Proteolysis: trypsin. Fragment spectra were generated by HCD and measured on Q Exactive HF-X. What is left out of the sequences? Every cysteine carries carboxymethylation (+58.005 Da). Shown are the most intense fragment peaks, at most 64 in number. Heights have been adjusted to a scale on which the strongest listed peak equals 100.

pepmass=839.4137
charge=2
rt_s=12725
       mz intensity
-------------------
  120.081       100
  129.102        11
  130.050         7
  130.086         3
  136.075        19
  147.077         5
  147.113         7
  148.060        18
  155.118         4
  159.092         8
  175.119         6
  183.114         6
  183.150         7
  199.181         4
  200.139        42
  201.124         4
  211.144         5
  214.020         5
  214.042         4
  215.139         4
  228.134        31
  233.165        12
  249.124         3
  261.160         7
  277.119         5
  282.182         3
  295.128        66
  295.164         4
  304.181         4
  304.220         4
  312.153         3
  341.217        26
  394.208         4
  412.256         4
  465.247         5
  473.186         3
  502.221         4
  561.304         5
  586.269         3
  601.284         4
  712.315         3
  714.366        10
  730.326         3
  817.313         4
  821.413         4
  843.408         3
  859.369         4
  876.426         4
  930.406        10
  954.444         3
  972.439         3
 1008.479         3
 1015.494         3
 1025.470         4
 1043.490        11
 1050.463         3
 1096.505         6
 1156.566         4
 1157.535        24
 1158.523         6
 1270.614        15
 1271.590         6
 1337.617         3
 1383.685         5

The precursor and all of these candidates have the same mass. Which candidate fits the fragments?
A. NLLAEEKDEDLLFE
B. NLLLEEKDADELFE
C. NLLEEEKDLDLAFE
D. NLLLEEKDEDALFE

The answer is A.

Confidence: 99%
Explained peaks: Imm-F = 120.081 | y2 = 295.128 | a2 = 200.139 | b2 = 228.134 | b3 = 341.217 | b10 = 1157.535 | y1 = 148.060 | b11 = 1270.614 | internal LF-CO = 233.165 | internal LF = 261.160 | y1-H2O = 130.050 | b12 = 1383.685 | y2-H2O = 277.119 | b4 = 412.256 | b9-NH3 = 1025.470 | y11 = 1337.617 | internal DEDL = 473.186 | y8 = 1008.479